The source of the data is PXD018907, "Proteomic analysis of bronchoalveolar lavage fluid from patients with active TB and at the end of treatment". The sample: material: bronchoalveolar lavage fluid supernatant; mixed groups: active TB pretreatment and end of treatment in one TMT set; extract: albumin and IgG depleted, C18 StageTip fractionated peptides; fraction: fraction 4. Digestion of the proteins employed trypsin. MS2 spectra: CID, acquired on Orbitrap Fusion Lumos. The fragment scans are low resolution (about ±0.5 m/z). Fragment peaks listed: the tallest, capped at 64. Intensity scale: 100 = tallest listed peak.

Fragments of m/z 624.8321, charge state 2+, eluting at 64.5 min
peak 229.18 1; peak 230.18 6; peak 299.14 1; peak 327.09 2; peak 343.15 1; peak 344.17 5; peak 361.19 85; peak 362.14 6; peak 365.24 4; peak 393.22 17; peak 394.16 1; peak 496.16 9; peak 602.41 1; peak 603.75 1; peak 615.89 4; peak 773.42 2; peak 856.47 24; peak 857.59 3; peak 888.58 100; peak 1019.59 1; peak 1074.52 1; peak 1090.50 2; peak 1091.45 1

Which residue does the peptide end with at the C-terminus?
It is arginine (R).

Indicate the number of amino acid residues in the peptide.
8 residues in total.

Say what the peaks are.
361.19 is y2, 856.47 is y7, 393.22 is b1, 773.42 is b5, 888.58 is b6, 1074.52 is b7, 343.15 is y2-18, 344.17 is y2-17, 365.24 is a1, 615.89 is parent-18^2, 362.14 is y2 13C, 394.16 is b1 13C, 857.59 is y7 13C

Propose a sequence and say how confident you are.
* [+229.1629]-YPPSVDWR - confident, 98%

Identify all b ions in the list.
b1, b5, b6 and b7.

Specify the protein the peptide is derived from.
Pro-cathepsin H (CTSH, P09668), residues 116 to 123.